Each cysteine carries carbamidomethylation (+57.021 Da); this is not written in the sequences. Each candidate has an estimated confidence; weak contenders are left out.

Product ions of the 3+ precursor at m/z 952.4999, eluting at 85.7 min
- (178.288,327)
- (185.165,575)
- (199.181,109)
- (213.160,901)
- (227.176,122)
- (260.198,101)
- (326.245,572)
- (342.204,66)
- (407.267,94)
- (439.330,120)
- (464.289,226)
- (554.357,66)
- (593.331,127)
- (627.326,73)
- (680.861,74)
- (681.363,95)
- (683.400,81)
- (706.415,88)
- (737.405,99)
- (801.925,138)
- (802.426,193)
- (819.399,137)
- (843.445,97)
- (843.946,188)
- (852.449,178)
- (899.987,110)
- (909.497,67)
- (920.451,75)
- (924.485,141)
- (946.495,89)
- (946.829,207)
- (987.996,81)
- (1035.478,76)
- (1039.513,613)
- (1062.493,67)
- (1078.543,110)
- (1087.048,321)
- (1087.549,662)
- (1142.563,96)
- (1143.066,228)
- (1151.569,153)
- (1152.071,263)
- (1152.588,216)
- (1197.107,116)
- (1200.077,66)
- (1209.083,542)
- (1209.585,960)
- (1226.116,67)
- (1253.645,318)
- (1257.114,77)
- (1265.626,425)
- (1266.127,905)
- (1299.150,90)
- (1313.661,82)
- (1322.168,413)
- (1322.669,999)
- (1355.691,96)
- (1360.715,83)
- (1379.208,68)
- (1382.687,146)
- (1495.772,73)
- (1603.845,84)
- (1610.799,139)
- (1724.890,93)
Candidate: VLLLDEPTNHLDIETIDW[Dioxidation]LEGFLK
Chance of being right: 90%
Modifications: dioxidation on W18 | Elemental formula: C131H203N29O42 | Explained intensity: 90% | Neutral mass: 2854.478 Da
Marked peaks:
* 185.165 = a2
* 199.181 = int LL-CO
* 213.160 = b2
* 227.176 = int LL
* 260.198 = y2
* 326.245 = b3
* 342.204 = int LLD
* 407.267 = y3
* 439.330 = b4
* 464.289 = y4
* 554.357 = b5
* 593.331 = y5
* 627.326 = y10²⁺
* 680.861 = b12²⁺
* 681.363 = b12²⁺+i
* 683.400 = b6
* 706.415 = y6
* 737.405 = b13²⁺
* 801.925 = b14²⁺
* 802.426 = b14²⁺+i
* 843.445 = b15-H2O²⁺
* 843.946 = b15-H2O²⁺+i
* 852.449 = b15²⁺
* 899.987 = b16-H2O²⁺
* 924.485 = y7
* 946.495 = precursor-H2O³⁺
* 946.829 = precursor-NH3³⁺
* 987.996 = y16²⁺
* 1039.513 = y8
* 1078.543 = y18-NH3²⁺
* 1087.048 = y18²⁺
* 1087.549 = y18²⁺+i
* 1142.563 = y19-H2O²⁺
* 1143.066 = y19-NH3²⁺
* 1151.569 = y19²⁺
* 1152.071 = y19²⁺+i
* 1152.588 = y9
* 1200.077 = y20-H2O²⁺
* 1209.083 = y20²⁺
* 1209.585 = y20²⁺+i
* 1253.645 = y10
* 1257.114 = y21-NH3²⁺
* 1265.626 = y21²⁺
* 1266.127 = y21²⁺+i
* 1313.661 = y22-NH3²⁺
* 1322.168 = y22²⁺
* 1322.669 = y22²⁺+i
* 1360.715 = b12
* 1382.687 = y11
* 1495.772 = y12
* 1610.799 = y13

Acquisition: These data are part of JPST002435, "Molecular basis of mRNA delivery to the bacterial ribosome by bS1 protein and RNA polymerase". This one is from Escherichia coli. Sample conditions: fraction: peptide SEC fraction 6. Digest: trypsin. Mass spectrometer Orbitrap Fusion Lumos, fragmentation HCD.